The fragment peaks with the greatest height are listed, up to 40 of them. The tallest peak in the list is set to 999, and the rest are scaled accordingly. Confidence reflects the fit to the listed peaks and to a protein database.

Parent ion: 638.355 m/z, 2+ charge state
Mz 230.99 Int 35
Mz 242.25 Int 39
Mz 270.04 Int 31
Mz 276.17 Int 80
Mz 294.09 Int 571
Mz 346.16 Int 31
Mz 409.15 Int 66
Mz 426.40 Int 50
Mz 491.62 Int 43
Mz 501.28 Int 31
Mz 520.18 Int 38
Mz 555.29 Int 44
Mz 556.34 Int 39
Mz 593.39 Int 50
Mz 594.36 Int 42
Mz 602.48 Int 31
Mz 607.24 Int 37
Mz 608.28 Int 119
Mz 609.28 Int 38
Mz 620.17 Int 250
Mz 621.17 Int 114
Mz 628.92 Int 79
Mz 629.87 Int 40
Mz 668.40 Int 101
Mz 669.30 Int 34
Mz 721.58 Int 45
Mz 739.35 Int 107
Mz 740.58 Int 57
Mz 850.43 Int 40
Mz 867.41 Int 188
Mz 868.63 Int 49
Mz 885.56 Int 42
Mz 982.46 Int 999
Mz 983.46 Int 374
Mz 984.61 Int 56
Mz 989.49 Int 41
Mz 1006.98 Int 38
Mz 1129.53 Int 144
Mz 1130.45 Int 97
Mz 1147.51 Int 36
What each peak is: 294.09 = y(2) +FK; 608.28 = y(5) +AQD; 270.04 = b(2) +[Carbamidomethyl]-LV; 555.29 = b(4) +RE; 668.40 = b(5) +I; 739.35 = b(6) +A; 867.41 = b(7) +Q; 982.46 = b(8) +D; 1129.53 = b(9) +F; 276.17 = y(2)-H2O; 520.18 = y(4)-NH3; 989.49 = y(8)-NH3; 242.25 = a(2); 609.28 = y(5) M+1; 669.30 = b(5) M+1; 983.46 = b(8) M+1; 1130.45 = b(9) M+1
Leading candidate: [Carbamidomethyl]-LVREIAQDFK [0.70]
Observed mass: 1274.695 Da

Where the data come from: Sample: Mus musculus. Sample conditions: strain: Neuro2A; material: anti-FLAG immunoprecipitate from whole cell extract; extract: anti-FLAG affinity purification, SDS-PAGE. For digestion, trypsin was used. Recorded on LTQ Orbitrap. The fragment scans are low resolution (about ±0.5 m/z).